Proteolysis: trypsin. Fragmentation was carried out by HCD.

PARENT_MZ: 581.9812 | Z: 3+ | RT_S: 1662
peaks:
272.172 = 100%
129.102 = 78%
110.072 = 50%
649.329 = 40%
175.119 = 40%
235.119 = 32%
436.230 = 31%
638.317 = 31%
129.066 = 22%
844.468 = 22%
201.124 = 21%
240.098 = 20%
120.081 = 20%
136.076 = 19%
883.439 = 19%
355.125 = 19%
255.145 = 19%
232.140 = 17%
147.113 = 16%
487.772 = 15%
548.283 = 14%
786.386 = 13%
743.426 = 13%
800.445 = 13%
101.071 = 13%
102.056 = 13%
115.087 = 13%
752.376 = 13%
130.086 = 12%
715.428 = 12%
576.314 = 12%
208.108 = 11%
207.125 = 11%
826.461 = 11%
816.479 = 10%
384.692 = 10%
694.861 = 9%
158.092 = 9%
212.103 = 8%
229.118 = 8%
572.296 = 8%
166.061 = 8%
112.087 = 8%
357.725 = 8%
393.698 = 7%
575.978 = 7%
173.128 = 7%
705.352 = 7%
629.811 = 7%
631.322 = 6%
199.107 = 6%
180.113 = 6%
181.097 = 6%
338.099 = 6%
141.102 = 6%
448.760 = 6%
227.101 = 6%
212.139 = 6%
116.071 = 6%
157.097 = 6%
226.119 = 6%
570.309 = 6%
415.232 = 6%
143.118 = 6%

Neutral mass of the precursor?
The value is 1742.922 Da, the product of (m/z − 1.00728) and 3.

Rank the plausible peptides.
QPARPPLTPHTFEPR
Confidence in the match: 0.99

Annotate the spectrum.
a1 101.071; Imm-E 102.056; Imm-H 110.072; Imm-R-NH3 112.087; Imm-F 120.081; y1-NH3 158.092; y1 175.119; int(TP-H2O) 181.097; int(TP) 199.107; int(PH-CO) 207.125; b2-H2O 208.108; b2 226.119; int(EP) 227.101; int(PH) 235.119; y2-NH3 255.145; y2 272.172; y6-H2O++ 384.692; y6++ 393.698; b4-NH3 436.230; y4 548.283; prec-H2O+++ 575.978; prec-H2O+++ 13C 576.314; y5-H2O 631.322; y5 649.329; b7-NH3 743.426; y6 786.386; b8-NH3 844.468; y7 883.439

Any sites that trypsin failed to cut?
None.

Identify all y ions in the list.
y1, y2, y4, y5, y6 and y7.